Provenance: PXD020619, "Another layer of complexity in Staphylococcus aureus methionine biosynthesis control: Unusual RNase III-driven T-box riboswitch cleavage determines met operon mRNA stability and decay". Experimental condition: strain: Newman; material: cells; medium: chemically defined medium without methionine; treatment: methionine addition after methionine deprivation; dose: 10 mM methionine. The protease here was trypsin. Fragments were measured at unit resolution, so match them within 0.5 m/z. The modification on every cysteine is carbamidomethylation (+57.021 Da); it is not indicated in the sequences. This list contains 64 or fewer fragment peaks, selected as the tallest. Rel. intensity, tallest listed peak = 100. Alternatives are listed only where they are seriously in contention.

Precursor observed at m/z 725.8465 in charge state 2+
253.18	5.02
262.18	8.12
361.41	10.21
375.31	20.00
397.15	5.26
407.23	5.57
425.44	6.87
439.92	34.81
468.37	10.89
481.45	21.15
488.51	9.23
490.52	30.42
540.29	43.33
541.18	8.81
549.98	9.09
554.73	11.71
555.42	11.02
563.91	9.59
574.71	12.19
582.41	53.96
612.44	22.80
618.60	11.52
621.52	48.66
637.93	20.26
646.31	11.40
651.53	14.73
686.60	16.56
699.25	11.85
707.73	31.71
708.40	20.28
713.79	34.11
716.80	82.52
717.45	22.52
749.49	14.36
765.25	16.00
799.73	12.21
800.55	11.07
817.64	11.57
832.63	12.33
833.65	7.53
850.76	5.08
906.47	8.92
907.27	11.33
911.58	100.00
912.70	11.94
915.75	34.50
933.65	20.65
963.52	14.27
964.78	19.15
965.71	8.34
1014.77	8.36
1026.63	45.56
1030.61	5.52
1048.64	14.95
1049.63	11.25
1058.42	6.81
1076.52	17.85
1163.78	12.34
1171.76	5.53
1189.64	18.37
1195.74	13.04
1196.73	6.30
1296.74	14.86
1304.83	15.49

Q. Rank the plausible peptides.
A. GTEHDPYYLLDK (0.99)

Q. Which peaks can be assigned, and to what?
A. y2 262.18, y3 375.31, a4 397.15, b4-H2O 407.23, b4 425.44, y4 488.51, b5 540.29, b5 isotope 541.18, y9 2+ 582.41, y5 651.53, p-H2O 2+ 716.80, y7 911.58, y7 isotope 912.70, b8 963.52, y8 1026.63, b9-H2O 1058.42, b9 1076.52, y9 1163.78, b10-H2O 1171.76, b10 1189.64

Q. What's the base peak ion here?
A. Assignment for m/z 911.58: y7, i.e. the last 7 residues (PYYLLDK), charge 1+.

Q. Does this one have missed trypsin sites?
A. Zero missed sites.

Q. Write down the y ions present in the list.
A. y2, y3, y4, y5, y7, y8 and y9.

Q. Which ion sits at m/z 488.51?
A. The ion observed at m/z 488.51 is y4. It represents the last 4 residues (LLDK), charge 1+.